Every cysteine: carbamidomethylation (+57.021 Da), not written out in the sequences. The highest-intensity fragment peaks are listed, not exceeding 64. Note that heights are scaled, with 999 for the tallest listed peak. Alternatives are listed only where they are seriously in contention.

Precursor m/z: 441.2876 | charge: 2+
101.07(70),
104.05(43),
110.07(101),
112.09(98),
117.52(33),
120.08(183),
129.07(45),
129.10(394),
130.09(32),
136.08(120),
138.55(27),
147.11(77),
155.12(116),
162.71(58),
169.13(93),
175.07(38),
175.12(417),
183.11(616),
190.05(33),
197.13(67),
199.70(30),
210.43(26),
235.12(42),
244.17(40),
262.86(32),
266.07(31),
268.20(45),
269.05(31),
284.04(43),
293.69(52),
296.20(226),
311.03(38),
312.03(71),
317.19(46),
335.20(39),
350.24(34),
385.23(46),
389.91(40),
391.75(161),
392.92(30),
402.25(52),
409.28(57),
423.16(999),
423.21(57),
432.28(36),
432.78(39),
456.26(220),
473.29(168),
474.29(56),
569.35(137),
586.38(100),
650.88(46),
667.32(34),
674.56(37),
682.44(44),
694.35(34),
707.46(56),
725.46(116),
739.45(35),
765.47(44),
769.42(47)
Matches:
  (+26)-VGLIAARR (tentative, 60%)
Measured neutral mass: 880.561 Da
Fragment ions: 112.09: immonium R-NH3, 155.12: a2, 175.12: y1, 183.11: b2, 268.20: a3, 293.69: y5^2, 296.20: b3, 350.24: y6^2, 385.23: y3-NH3, 402.25: y3, 409.28: b4, 432.28: precursor-H2O^2, 432.78: precursor-H2O^2+i, 456.26: y4-NH3, 473.29: y4, 569.35: y5-NH3, 586.38: y5, 707.46: b7, 739.45: y7-NH3

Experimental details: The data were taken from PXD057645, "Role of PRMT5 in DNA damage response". The biological source of the sample is Homo sapiens. Protease used: trypsin. Acquisition details: instrument Orbitrap Exploris 240, fragmentation HCD.